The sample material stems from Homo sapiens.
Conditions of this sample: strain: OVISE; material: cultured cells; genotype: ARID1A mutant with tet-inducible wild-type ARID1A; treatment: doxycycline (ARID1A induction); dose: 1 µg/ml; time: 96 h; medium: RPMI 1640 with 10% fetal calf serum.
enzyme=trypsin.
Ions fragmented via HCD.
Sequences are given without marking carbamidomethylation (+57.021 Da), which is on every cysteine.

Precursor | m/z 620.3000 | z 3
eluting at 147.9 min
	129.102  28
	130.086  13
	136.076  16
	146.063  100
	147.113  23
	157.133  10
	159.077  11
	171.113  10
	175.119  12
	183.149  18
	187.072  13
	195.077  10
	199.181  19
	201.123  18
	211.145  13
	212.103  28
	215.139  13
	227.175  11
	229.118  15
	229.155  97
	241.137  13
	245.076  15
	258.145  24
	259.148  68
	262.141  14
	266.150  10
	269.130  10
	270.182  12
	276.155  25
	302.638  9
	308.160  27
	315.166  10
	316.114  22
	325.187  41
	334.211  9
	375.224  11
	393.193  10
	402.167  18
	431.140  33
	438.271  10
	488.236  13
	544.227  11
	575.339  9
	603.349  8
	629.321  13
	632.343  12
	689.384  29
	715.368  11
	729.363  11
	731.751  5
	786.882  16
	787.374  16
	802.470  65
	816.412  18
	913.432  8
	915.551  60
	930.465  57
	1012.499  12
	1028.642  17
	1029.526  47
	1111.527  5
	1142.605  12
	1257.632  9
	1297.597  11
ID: [+42.0106]-MLDAEDIVNTARPDEK
Est. probability: 0.99
Cleavages seen: 11 of 15
Source protein: Alpha-actinin-4 (ACTN4, O43707)
Order not fixed by the main ion series: M1-L2, A4-E5, A11-R12, P13-D14
What each peak is:
	129.102  28 y1-H2O
	130.086  13 y1-NH3
	136.076  16 ?
	146.063  100 a1
	147.113  23 y1
	157.133  10 ?
	159.077  11 ?
	171.113  10 ?
	175.119  12 ?
	183.149  18 ?
	187.072  13 ?
	195.077  10 ?
	199.181  19 ?
	201.123  18 ?
	211.145  13 ?
	212.103  28 ?
	215.139  13 ?
	227.175  11 ?
	229.118  15 ?
	229.155  97 ?
	241.137  13 ?
	245.076  15 ?
	258.145  24 y2-H2O
	259.148  68 a2
	262.141  14 ?
	266.150  10 ?
	269.130  10 b2-H2O
	270.182  12 ?
	276.155  25 y2
	302.638  9 ?
	308.160  27 ?
	315.166  10 internal VNT
	316.114  22 internal DAE
	325.187  41 ?
	334.211  9 ?
	375.224  11 ?
	393.193  10 ?
	402.167  18 b3
	431.140  33 internal DAED
	438.271  10 ?
	488.236  13 y4
	544.227  11 ?
	575.339  9 ?
	603.349  8 ?
	629.321  13 y11(2+)
	632.343  12 ?
	689.384  29 ?
	715.368  11 y6
	729.363  11 y13(2+)
	731.751  5 ?
	786.882  16 y14(2+)
	787.374  16 ?
	802.470  65 ?
	816.412  18 y7
	913.432  8 y8-NH3
	915.551  60 ?
	930.465  57 y8
	1012.499  12 y9-NH3
	1028.642  17 ?
	1029.526  47 y9
	1111.527  5 ?
	1142.605  12 y10
	1257.632  9 y11
	1297.597  11 ?